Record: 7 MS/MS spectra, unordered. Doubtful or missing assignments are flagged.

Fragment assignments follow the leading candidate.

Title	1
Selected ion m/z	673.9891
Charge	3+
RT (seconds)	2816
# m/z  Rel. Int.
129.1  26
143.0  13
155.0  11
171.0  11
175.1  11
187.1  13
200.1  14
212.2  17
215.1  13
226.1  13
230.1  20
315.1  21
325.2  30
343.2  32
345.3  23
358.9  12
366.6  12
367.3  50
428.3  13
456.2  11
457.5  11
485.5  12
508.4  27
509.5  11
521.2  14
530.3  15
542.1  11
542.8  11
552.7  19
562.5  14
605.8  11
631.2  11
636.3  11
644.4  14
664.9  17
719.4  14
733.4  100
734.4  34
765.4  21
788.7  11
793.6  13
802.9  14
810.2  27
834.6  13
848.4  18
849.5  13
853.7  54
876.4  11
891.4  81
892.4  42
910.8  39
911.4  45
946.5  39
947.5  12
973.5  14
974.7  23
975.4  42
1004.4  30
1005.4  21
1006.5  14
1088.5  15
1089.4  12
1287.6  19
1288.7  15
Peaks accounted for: 129.1: b2 | 175.1: y1 | 200.1: b3 | 315.1: b4 | 345.3: y3 | 508.4: y4 | 509.5: y4 13C | 530.3: b10(2+) | 636.3: y5 | 644.4: b12(2+) | 733.4: y6 | 734.4: y6 13C | 810.2: y13(2+) | 848.4: y7 | 849.5: y7 13C | 853.7: y14(2+) | 910.8: y15(2+) | 946.5: y16(2+) | 975.4: y17(2+) | 1287.6: b12
Proposed peptide: AGADSC[+57.0215]R[+14.0157]PETLDPQYGLR
Confidence in the match: 0.60
Other possibilities: AGADSC[+57.0215]RPE[+14.0157]TLDPQYGLR (prob. 0.20)

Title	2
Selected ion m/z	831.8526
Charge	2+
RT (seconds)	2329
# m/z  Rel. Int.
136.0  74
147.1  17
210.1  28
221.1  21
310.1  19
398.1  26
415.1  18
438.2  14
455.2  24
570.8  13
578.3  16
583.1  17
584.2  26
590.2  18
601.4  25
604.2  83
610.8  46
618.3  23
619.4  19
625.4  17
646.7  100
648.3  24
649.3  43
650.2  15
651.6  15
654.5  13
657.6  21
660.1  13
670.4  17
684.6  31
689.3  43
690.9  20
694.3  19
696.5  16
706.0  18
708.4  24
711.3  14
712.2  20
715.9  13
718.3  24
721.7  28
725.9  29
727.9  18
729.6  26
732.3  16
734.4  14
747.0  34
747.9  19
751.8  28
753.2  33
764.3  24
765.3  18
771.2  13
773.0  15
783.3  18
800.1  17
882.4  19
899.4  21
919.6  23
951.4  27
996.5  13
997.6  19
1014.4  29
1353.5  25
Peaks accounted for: 136.0: imm Y | 147.1: y2 | 310.1: y3 | 398.1: b5-NH3 | 415.1: b5 | 438.2: y5 | 455.2: b6-NH3 | 584.2: b7-NH3 | 649.3: y7 | 650.2: y7 13C | 711.3: b9-H2O | 712.2: b9-NH3 | 764.3: y8 | 783.3: b10-NH3 | 882.4: b11-NH3 | 899.4: b11 | 1014.4: b12 | 1353.5: b16
Proposed peptide: GGDNAGEGAAVDPNAGYGA
Confidence in the match: 0.99
Formula: C67H99N21O29 | Termini: one end was not made by the enzyme

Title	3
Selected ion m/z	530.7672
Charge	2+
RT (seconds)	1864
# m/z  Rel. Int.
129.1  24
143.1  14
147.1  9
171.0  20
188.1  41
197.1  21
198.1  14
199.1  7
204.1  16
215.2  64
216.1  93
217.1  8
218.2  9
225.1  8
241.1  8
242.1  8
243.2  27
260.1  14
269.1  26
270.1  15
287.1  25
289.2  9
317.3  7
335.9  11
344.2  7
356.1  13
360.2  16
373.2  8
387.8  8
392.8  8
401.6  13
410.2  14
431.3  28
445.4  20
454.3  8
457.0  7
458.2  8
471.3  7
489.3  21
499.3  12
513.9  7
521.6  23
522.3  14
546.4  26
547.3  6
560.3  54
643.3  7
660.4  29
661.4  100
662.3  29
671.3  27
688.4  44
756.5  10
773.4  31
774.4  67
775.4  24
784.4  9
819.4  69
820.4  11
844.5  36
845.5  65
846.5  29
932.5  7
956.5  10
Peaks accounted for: 129.1: y1-H2O | 147.1: y1 | 188.1: a2 | 204.1: y2 | 216.1: b2 | 269.1: b3-H2O | 287.1: b3 | 317.3: y3 | 387.8: y8(2+) | 431.3: y5 | 546.4: y6 | 547.3: y6 13C | 643.3: y7-H2O | 661.4: y7 | 662.3: y7 13C | 774.4: y8 | 775.4: y8 13C | 845.5: y9 | 846.5: y9 13C
Proposed peptide: NTAIN[+0.9840]DGGIGK
Confidence in the match: 0.98
Formula: C43H73N13O18

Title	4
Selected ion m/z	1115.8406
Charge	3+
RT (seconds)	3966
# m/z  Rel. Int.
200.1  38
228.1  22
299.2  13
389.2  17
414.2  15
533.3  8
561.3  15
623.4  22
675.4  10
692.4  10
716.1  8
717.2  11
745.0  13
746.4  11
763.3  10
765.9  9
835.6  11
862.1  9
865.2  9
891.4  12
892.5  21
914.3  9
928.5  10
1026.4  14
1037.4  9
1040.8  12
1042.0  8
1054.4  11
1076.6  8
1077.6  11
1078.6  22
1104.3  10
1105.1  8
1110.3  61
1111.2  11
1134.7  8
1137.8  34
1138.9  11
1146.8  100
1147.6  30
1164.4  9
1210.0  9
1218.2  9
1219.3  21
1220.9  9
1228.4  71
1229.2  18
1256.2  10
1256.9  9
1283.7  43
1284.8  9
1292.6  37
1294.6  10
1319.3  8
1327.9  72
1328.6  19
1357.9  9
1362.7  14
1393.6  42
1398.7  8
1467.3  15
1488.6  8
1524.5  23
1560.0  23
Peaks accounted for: 200.1: a2 | 228.1: b2 | 299.2: b3 | 389.2: y3 | 414.2: b4 | 533.3: a5 | 561.3: b5 | 623.4: y5 | 675.4: b6-NH3 or y19(3+) | 692.4: b6 | 716.1: y13(2+) | 745.0: y14(2+) | 746.4: b7-NH3 | 763.3: b7 | 835.6: y7 or b15-H2O(2+) | 891.4: b8 | 892.5: y8 | 1026.4: b19(2+) or a9 | 1078.6: y10 | 1134.7: b21(2+) | 1137.8: y22-H2O(2+) | 1146.8: y22(2+) | 1228.4: y23(2+) | 1256.2: b24(2+) | 1292.6: y24(2+) | 1294.6: y12 | 1327.9: y25(2+) | 1393.6: y26(2+) | 1488.6: y14 | 1524.5: y28(2+) | 1560.0: y29(2+)
Proposed peptide: NLADFMAQYPATNVEVAGHTDSVGPDAYNQK and a sodium ion in place of a proton (+21.982 Da), position not fixed by the fragments
Confidence in the match: 0.90

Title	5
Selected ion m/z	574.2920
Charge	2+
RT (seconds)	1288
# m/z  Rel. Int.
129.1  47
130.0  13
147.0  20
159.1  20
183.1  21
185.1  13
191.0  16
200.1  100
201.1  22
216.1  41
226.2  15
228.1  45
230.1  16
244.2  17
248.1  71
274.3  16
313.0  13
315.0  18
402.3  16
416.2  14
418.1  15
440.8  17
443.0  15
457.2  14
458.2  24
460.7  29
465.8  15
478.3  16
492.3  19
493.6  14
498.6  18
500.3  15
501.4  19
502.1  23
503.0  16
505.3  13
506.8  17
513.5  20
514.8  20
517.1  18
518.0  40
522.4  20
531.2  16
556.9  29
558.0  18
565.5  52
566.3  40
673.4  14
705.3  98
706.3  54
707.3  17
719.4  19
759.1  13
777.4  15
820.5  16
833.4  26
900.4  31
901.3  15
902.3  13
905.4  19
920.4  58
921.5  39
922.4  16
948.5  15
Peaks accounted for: 129.1: y1-H2O | 147.0: y1 | 200.1: a2 | 228.1: b2 | 230.1: y2-H2O | 248.1: y2 | 315.0: b3 | 416.2: y4-H2O | 460.7: y8(2+) | 565.5: p-H2O(2+) | 705.3: y6 | 706.3: y6 13C | 833.4: y7 | 900.4: b8 | 901.3: b8 13C | 920.4: y8 | 921.5: y8 13C
Proposed peptide: NLSKPC[+71.0371]ADTK
Confidence in the match: 0.60

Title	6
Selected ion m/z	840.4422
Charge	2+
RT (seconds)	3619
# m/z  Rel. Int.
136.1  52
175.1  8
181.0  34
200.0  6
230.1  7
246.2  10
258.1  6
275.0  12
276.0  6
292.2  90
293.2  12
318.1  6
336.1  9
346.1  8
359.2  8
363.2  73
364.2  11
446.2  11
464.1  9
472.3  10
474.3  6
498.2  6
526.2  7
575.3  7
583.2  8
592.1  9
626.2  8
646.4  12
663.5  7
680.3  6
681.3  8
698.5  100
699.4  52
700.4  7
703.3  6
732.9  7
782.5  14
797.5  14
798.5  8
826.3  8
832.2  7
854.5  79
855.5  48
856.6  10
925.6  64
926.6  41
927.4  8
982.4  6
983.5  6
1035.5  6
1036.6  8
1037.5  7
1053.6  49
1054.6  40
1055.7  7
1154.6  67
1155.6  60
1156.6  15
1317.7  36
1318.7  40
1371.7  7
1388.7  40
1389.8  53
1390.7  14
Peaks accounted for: 175.1: y1 | 246.2: y2 | 275.0: b2-NH3 | 292.2: b2 | 346.1: b3-NH3 | 359.2: y3 | 363.2: b3 | 364.2: b3 13C | 472.3: y4 | 498.2: a4 | 526.2: b4 | 681.3: y6-NH3 | 698.5: y6 | 699.4: y6 13C | 797.5: y7 | 798.5: y7 13C | 854.5: y8 | 855.5: y8 13C | 925.6: y9 | 926.6: y9 13C | 1036.6: y10-H2O | 1054.6: y10 | 1055.7: y10 13C
Proposed peptide: YQAYVEAGVPELLAR at M+1
Confidence in the match: 0.99
Formula: C77H119N19O23

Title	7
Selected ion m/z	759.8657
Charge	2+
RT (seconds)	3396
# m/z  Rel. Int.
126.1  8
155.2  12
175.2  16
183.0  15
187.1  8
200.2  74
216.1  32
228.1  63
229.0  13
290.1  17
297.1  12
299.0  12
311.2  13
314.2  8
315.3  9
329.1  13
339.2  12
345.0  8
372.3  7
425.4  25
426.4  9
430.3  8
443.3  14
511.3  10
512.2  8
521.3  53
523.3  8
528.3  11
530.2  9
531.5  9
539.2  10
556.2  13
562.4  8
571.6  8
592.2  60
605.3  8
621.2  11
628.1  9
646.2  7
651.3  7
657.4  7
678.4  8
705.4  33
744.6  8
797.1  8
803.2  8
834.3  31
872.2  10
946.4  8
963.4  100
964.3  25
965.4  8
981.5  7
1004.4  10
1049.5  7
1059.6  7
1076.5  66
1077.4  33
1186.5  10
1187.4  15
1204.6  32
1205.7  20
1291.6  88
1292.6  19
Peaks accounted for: 175.2: y1 | 200.2: a2 | 228.1: b2 | 290.1: y2 | 297.1: b3-H2O | 315.3: b3 | 443.3: b4 | 521.3: y4 | 528.3: a5 | 539.2: b5-NH3 | 556.2: b5 | 592.2: y5 | 646.2: y11(2+) | 657.4: a6 | 705.4: y6 | 834.3: y7 | 946.4: y8-NH3 | 963.4: y8 | 964.3: y8 13C | 981.5: b9-NH3 | 1059.6: y9-NH3 | 1076.5: y9 | 1077.4: y9 13C | 1186.5: y10-H2O | 1204.6: y10 | 1205.7: y10 13C | 1291.6: y11 | 1292.6: y11 13C
Proposed peptide: NLSQIEELAGC[+71.0371]DR
Confidence in the match: 0.75

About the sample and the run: Enzymatic digestion was performed using trypsin. The measurements used Orbitrap Fusion as the mass spectrometer and HCD for fragmentation. Fragment masses are of low resolution, good to about 0.5 m/z.